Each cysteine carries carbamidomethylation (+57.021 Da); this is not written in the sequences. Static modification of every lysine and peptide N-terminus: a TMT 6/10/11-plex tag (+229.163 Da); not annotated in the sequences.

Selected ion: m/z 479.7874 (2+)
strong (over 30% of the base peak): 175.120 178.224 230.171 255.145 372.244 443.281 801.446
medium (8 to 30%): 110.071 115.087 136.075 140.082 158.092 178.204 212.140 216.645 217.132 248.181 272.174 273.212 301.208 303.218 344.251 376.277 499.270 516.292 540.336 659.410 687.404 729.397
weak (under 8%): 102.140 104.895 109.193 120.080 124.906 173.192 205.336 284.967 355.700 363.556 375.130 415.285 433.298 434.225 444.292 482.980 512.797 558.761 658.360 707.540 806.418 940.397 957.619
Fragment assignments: 175.120 (y1) | 272.174 (y2) | 516.292 (y4) | 658.360 (y6) | 301.208 (b1) | 372.244 (b2) | 443.281 (b3) | 540.336 (b4) | 687.404 (b5) | 158.092 (y1-NH3) | 255.145 (y2-NH3) | 499.270 (y4-NH3) | 273.212 (a1) | 344.251 (a2) | 415.285 (a3) | 659.410 (a5) | 120.080 (Imm-F) | 230.171 (whole tag)
Potential peptides:
1) AAAPFPR (prob. 99%)
Chemical formula: C42[13C]4H72N11[15N]O10
Calculated monoisotopic mass: 957.5599 Da
Precursor mass error: +0.4 ppm
Share of listed intensity explained: 55%
Protein match: Proline rich basic protein 1 (Prob1, A0A087WR45)
Stretches of unproven order: none

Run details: This one is from Mus musculus. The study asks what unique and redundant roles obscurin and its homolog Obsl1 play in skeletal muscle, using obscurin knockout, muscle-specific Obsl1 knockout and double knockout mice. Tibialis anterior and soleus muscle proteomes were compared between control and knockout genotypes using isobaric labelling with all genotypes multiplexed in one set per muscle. Proteins were subjected to digestion with trypsin. Spectra from LTQ Orbitrap Elite, fragmentation method HCD.